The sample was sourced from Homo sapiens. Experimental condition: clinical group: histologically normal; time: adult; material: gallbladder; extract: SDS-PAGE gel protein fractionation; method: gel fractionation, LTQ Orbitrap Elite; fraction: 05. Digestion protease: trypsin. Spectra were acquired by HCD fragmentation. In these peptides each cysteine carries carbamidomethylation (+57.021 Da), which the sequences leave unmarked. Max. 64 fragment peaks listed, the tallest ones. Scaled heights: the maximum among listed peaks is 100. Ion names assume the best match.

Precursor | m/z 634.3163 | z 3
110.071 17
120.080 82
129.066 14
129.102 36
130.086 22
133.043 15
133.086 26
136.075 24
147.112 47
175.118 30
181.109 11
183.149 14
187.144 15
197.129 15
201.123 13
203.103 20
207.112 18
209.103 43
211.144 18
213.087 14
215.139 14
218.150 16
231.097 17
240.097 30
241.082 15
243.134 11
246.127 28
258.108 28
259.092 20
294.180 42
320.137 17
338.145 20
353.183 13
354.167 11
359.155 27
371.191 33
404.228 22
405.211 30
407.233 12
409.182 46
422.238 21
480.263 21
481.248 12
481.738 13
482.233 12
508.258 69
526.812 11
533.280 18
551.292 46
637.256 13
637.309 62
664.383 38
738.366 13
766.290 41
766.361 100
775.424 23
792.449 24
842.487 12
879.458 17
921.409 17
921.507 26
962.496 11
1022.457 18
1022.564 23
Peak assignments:
147.112	y1 +K
294.180	y2 +F
422.238	y3 +Q
209.103	b2 +HA
338.145	b3 +Q(deam)
409.182	b4 +A
129.102	y1-H2O
130.086	y1-NH3
404.228	y3-H2O
405.211	y3-NH3
738.366	y12-NH3++
320.137	b3-H2O
181.109	a2
353.183	internal-EQL-H2O
359.155	internal-TEQ
371.191	internal-EQL
110.071	immonium H
120.080	immonium F
Best match: HAQ(deam)AVEELTEQLEQFK
Conf.: 99%
Formula: C83H129N21O30; Matched intensity: 34%; Organism: Homo sapiens; Observed mass: 1899.927 Da; Stretches of unproven order: H1-A2, V5-E13